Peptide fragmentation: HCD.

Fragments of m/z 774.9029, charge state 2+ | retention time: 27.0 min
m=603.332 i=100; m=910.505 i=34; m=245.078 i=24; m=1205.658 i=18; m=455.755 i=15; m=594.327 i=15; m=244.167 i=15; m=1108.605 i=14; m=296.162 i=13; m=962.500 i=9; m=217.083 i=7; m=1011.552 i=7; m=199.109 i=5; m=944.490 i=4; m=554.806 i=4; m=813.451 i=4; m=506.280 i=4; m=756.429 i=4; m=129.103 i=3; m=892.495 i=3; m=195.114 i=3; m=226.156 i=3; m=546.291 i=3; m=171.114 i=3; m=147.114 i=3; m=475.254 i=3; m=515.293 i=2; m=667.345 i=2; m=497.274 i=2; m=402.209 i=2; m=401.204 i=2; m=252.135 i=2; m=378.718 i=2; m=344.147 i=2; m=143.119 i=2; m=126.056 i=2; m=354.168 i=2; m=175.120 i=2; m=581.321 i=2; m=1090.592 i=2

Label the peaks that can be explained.
147.114 → y1 +K
244.167 → y2 +P
475.254 → y5 +SGS
546.291 → y6 +A
756.429 → y8 +PI
378.718 → y8^2
813.451 → y9 +G
910.505 → y10 +P
455.755 → y10^2
1011.552 → y11 +T
506.280 → y11^2
1108.605 → y12 +P
554.806 → y12^2
1205.658 → y13 +P
603.332 → y13^2
245.078 → b2 +DE
344.147 → b3 +V
129.103 → y1-H2O
226.156 → y2-H2O
892.495 → y10-H2O
497.274 → y11-H2O^2
1090.592 → y12-H2O
594.327 → y13-H2O^2
217.083 → a2
171.114 → internal PT-CO
195.114 → internal PP
199.109 → internal PT
252.135 → internal PGP
296.162 → internal PPT

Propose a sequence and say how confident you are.
DEVPPTPGPIASGSPK
Confidence: very strong
Could also be: none

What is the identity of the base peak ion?
m/z 603.332, ion y13^2, the last 13 residues (PPTPGPIASGSPK), charge 2+.